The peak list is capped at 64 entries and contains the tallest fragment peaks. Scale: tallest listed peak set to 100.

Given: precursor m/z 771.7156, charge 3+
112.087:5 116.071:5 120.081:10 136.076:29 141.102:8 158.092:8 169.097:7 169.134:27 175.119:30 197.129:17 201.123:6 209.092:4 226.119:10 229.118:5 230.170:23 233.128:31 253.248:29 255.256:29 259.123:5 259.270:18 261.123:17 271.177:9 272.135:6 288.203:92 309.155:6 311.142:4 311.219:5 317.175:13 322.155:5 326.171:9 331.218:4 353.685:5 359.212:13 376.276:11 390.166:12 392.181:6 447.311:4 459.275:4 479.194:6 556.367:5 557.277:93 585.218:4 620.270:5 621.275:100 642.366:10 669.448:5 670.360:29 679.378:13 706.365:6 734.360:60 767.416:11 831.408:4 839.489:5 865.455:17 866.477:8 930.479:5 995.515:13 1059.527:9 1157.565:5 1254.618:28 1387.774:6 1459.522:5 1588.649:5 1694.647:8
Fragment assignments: 175.119 -> y1, 288.203 -> y2, 679.378 -> y5, 865.455 -> y6, 1157.565 -> y8, 1254.618 -> y9, 359.212 -> b1, 621.275 -> b3, 734.360 -> b4, 831.408 -> b5, 930.479 -> b6, 1059.527 -> b7, 158.092 -> y1-NH3, 271.177 -> y2-NH3, 557.277 -> b3-CH4SO, 670.360 -> b4-CH4SO, 767.416 -> b5-CH4SO, 866.477 -> b6-CH4SO, 331.218 -> a1, 706.365 -> a4, 169.134 -> internal PV-CO, 197.129 -> internal PV, 201.123 -> internal DL-CO, 229.118 -> internal DL, 233.128 -> internal PY-CO, 261.123 -> internal PY, 326.171 -> internal DLP, 390.166 -> internal EPY, 392.181 -> internal YLD, 479.194 -> internal YEW, 112.087 -> R-NH3 immonium, 136.076 -> Y immonium, 230.170 -> cleaved tag
Best match: [+229.1629]-EM[+15.9949]DLPVEPYEWYLDLR (99%)
Modifications: a TMT 6/10/11-plex tag on the N-terminus and oxidation on M2 | Bonds covered: 11 of 15 | Taxon: Pisum sativum | Neutral mass: 2312.125 Da | Order not shown by the fragments: M2-D3, Y9-E10, Y12-D14

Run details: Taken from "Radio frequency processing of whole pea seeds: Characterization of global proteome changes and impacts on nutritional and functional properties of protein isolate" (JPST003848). Organism of origin: Lathyrus oleraceus subsp. oleraceus. Experimental condition: material: seed protein isolate. Digestion protease: trypsin. Acquisition was done on Q Exactive.